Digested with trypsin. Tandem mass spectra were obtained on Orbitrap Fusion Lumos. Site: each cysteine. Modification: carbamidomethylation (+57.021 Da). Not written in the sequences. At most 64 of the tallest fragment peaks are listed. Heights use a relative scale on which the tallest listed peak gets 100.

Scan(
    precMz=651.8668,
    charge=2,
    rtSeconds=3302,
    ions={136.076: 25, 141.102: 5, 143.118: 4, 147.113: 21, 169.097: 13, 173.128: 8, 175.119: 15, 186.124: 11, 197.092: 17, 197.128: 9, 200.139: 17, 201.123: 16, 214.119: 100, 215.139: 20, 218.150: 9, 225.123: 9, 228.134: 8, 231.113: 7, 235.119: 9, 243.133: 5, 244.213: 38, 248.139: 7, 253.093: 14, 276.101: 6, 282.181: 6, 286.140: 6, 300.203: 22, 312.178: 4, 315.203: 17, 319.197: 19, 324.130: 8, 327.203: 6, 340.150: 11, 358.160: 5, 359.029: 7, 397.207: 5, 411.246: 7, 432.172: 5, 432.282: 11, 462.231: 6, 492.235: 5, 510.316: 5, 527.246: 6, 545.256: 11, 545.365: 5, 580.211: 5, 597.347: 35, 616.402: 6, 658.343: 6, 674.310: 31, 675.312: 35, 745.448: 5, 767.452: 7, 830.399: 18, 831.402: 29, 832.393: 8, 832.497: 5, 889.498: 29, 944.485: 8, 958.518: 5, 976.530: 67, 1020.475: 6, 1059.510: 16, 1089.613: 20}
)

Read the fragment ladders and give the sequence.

Precursor m/z 651.8668, charge 2+, neutral mass 1301.719 Da.

y ladder as read from the C-terminus, with water plus a proton (19.018) as the base:
y1 147.113: +128.095 = K
y2 218.150: +71.037 = A
y3 319.197: +101.047 = T
y4 432.282: +113.085 = L/I
y5 545.365: +113.083 = L/I
y6 616.402: +71.037 = A
y7 745.448: +129.046 = E
y9 889.498: +144.050 = a mass that would fit G + S
y10 976.530: +87.032 = S
y11 1089.613: +113.083 = L/I
Final y -> MH+: 213.11 = a mass that would fit G + R, or N + V

b series | from N-terminus | start H+ (1.007):
b2 214.119: +213.112 = a mass that would fit G + R, or N + V
b3 327.203: +113.084 = L/I

So far the sequence reads <213.112>LS<144.050>EALLTAK, with masses in place of the unread parts. Each L may be isoleucine.

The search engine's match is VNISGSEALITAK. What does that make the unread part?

213.112 = VN (calculated 213.111)
144.050 = GS (calculated 144.053)
Total: 1301.719 Da calculated, 1301.719 Da from the precursor.

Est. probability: 99%
Marked peaks: y1 147.113, a2 186.124, b2-NH3 197.092, y2-H2O 200.139, y2-NH3 201.123, b2 214.119, y2 218.150, y3 319.197, b3 327.203, b4-NH3 397.207, y4 432.282, y5 545.365, y6 616.402, y7 745.448, y9 889.498, y10-H2O 958.518, y10 976.530, y11 1089.613
Likely co-fragmented peptide: QFPHPFACSNGISVVHR/3 at m/z 651.66, with y1 175.119, y2 312.178, y3 411.246, y4 510.316, y5 597.347, y7 767.452